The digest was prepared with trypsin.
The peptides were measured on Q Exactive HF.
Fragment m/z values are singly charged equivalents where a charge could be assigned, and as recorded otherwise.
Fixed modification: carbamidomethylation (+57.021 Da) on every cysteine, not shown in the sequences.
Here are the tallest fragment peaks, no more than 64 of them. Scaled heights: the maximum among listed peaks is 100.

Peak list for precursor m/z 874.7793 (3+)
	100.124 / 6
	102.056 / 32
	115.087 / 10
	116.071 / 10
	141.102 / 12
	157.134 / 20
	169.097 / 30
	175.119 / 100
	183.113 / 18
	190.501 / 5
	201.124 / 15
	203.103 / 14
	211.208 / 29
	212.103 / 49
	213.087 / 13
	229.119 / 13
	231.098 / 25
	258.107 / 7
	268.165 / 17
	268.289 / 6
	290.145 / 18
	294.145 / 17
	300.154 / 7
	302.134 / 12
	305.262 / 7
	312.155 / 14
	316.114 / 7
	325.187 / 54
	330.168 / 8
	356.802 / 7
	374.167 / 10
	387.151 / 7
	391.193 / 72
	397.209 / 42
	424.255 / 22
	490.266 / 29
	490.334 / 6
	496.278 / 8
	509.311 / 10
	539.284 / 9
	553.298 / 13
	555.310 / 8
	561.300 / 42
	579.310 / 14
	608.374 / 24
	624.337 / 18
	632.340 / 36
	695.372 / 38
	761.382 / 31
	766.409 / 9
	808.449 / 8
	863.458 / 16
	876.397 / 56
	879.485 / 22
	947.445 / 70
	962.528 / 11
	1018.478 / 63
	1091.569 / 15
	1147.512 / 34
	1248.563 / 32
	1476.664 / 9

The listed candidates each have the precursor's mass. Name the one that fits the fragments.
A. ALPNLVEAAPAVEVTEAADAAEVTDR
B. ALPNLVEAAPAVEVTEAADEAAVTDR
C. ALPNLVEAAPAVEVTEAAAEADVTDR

Answer: B, ALPNLVEAAPAVEVTEAADEAAVTDR.

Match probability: 0.99
Fragment assignments:
mz,ion
175.119,y1
391.193,y3
947.445,y9
1018.478,y10
876.397,y8
325.187,int(LPN)
212.103,int(PN)
561.300,y5
397.209,int(PAVE)
632.340,y6
1147.512,y11
102.056,Imm-E
1248.563,y12
761.382,y7
169.097,int(AP)
490.266,y4
231.098,int(TE)
608.374,b6
424.255,int(PNLV)
879.485,b9
157.134,a2
290.145,y2
624.337,int(PNLVEA)
183.113,int(VT-H2O)
268.165,int(PAV)
201.124,int(VT)
203.103,int(TE-CO)
553.298,int(PNLVE)
229.119,int(VE)
213.087,int(TE-H2O)
302.134,int(TEA)
141.102,int(AP-CO)
374.167,y3-NH3
509.311,b5
1476.664,y14
808.449,b8
496.278,int(PAVEV)
300.154,int(VEA)
258.107,int(AAD)
387.151,int(EAAD)
316.114,int(ADE)